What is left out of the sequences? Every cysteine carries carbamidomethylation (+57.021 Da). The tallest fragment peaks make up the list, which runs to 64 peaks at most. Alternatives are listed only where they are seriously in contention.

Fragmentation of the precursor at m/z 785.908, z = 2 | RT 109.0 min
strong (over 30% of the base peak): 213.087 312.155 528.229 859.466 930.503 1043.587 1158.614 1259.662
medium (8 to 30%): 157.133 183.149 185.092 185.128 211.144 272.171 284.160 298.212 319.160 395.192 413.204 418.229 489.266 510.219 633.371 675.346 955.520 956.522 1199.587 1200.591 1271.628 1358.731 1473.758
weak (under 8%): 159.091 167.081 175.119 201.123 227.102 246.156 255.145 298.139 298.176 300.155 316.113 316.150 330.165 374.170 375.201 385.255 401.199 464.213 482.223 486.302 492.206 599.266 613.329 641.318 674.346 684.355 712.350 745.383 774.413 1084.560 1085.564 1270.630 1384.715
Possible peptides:
1. PDVTDIAPEFTLPR | 99%
Modified residues: none
Bond coverage: 12 of 13
Observed mass: 1569.801 Da
Peaks accounted for: int IA-CO (157.133); y1 (175.119); int LP-CO (183.149); a2 (185.092); int IA (185.128); int VT (201.123); int LP (211.144); b2 (213.087); int PE (227.102); y2-NH3 (255.145); y2 (272.171); a3 (284.160); int APE (298.139); int DIA (300.155); b3 (312.155); int DVT (316.150); int TDI (330.165); int PEF (374.170); y3 (385.255); b4-H2O (395.192); b4 (413.204); y4 (486.302); b5-H2O (510.219); b5 (528.229); y5 (633.371); b6 (641.318); a7 (684.355); b7 (712.350); y6-NH3 (745.383); y7 (859.466); y8 (930.503); y9 (1043.587); y10 (1158.614); y11 (1259.662); y12 (1358.731); y13 (1473.758)
Likely also present: GVPISPFDGHGQPYHIAGSDASGIVWAVGDK [z=4] - y3 (319.160); y4 (418.229); y5 (489.266); y6 (675.346); y7 (774.413)

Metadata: The study's record names Alteromonas macleodii and Ruegeria pomeroyi DSS-3. The sample: strain: DSS-3; material: cells; medium: acetate. Enzymatic digestion was performed using trypsin. Recorded on Orbitrap Fusion.